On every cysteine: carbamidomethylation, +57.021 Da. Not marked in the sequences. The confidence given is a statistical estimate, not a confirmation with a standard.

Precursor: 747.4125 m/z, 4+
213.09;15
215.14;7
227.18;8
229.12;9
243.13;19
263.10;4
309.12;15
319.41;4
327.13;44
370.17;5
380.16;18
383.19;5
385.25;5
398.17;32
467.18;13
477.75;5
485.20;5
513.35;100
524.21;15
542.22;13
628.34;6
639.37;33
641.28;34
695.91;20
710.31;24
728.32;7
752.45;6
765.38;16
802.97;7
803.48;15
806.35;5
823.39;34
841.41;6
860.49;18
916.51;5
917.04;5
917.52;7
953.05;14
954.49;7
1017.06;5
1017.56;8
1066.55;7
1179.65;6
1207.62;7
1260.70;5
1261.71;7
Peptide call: (+26.02)-EGNASGVSLLEALDTILPPTRPTDKPLR
Assignment confidence: 90%
PTMs: an acetaldehyde adduct on the N-terminus
Calculated monoisotopic mass: 2985.6135 Da
Intensity explained: 84%
Bonds covered: 17 of 27
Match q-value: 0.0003
Protein match: Elongation factor 1-alpha 2 (Eef1a2, P62631)
Location: 220-247
Taxon: Mus musculus
Measured neutral mass: 2985.621 Da
Assigned peaks:
* 385.25 = y3
* 513.35 = y4
* 639.37 = y11²⁺
* 695.91 = y12²⁺
* 752.45 = y13²⁺
* 802.97 = y14²⁺
* 860.49 = y15²⁺
* 917.04 = y16²⁺
* 1017.06 = y18²⁺
* 213.09 = b2
* 327.13 = b3
* 398.17 = b4
* 485.20 = b5
* 542.22 = b6
* 641.28 = b7
* 728.32 = b8
* 841.41 = b9
* 954.49 = b10
* 1260.70 = y11-NH3
* 309.12 = b3-H2O
* 380.16 = b4-H2O
* 467.18 = b5-H2O
* 524.21 = b6-H2O
* 710.31 = b8-H2O
* 823.39 = b9-H2O
* 370.17 = a4
* 215.14 = internal TI
* 227.18 = internal LL
* 229.12 = internal LD
* 243.13 = internal LE
* 1017.56 = y18²⁺ iso1
* 1261.71 = y11-NH3 iso1

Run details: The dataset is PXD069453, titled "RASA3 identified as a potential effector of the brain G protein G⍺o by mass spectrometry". Sample organism: Mus musculus. Sample conditions: material: whole brain lysate immunoprecipitate; treatment: control IgG IP; extract: gel plug in-gel tryptic digest. Proteolysis was carried out with trypsin. Source instrument: Q Exactive Plus.